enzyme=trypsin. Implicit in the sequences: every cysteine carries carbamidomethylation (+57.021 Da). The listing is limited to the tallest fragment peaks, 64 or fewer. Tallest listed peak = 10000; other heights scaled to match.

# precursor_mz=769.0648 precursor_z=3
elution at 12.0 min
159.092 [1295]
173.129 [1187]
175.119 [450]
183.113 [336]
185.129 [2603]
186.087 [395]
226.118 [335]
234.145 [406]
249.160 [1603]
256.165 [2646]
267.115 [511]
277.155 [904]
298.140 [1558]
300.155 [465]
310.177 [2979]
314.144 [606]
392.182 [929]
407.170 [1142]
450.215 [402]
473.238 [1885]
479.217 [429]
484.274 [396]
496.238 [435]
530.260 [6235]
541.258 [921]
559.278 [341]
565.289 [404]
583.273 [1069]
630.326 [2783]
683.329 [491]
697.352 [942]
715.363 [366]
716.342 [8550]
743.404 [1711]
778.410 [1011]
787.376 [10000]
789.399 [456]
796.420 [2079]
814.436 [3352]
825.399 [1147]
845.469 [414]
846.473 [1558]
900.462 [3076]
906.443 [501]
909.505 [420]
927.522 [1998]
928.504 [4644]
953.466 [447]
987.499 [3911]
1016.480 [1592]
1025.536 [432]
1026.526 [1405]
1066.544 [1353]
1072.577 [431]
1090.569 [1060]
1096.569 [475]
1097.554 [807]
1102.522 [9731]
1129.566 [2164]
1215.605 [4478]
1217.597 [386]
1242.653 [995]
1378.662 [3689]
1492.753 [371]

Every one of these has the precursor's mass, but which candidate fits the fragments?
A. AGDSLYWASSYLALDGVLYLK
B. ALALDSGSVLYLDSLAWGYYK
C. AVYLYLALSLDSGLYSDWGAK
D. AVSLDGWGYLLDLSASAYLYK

Answer: B, ALALDSGSVLYLDSLAWGYYK.

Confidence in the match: very strong
Assignments: 310.177 = y2; 473.238 = y3; 530.260 = y4; 716.342 = y5; 787.376 = y6; 900.462 = y7; 987.499 = y8; 1102.522 = y9; 1215.605 = y10; 1378.662 = y11; 185.129 = b2; 256.165 = b3; 484.274 = b5; 715.363 = b8; 814.436 = b9; 927.522 = b10; 1090.569 = b11; 697.352 = b8-H2O; 796.420 = b9-H2O; 909.505 = b10-H2O; 1072.577 = b11-H2O; 249.160 = internal-LY-CO; 277.155 = internal-LY; 300.155 = internal-ALD; 392.182 = internal-YLD; 407.170 = internal-WGY; 479.217 = internal-YLDS; 159.092 = imm. W